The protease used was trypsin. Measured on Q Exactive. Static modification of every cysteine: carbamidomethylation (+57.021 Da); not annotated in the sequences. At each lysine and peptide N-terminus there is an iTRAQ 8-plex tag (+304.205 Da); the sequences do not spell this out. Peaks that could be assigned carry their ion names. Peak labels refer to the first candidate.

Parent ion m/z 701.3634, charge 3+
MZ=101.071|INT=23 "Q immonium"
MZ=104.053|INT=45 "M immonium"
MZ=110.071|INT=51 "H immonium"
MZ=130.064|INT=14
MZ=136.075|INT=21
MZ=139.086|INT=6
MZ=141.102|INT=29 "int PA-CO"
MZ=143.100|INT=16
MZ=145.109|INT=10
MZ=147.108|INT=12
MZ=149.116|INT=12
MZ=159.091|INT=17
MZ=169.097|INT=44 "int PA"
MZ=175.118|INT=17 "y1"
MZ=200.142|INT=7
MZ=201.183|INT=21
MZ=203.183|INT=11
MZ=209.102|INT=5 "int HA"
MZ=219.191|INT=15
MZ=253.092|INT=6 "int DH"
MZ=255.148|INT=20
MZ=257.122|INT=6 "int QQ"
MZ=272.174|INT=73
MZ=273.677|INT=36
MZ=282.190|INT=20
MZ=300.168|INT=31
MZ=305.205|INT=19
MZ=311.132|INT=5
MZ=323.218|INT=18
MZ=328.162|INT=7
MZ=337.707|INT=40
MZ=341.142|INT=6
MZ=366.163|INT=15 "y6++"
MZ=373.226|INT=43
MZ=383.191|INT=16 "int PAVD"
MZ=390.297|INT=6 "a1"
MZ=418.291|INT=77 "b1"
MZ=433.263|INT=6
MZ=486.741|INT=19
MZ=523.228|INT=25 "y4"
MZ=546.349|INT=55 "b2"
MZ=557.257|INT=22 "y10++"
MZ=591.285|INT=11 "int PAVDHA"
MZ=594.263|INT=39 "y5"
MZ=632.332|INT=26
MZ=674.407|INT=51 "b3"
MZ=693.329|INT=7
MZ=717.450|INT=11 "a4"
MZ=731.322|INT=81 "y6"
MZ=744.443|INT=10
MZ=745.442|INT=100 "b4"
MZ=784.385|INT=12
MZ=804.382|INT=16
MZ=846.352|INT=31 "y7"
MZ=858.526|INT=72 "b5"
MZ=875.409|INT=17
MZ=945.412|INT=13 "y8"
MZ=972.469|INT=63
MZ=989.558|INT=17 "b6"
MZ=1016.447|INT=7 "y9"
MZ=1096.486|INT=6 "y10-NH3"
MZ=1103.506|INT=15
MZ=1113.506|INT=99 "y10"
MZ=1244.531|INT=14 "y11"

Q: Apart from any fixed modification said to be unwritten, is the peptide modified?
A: No.

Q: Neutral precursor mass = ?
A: 2101.068 Da, from (m/z − 1.00728) × 3.

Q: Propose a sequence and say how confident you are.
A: LQQALMPAVDHATCSR
Confidence: near certain, 99%
Competing matches: none close

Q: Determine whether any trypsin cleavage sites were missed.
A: Zero.

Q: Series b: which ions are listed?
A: b1, b2, b3, b4, b5 and b6.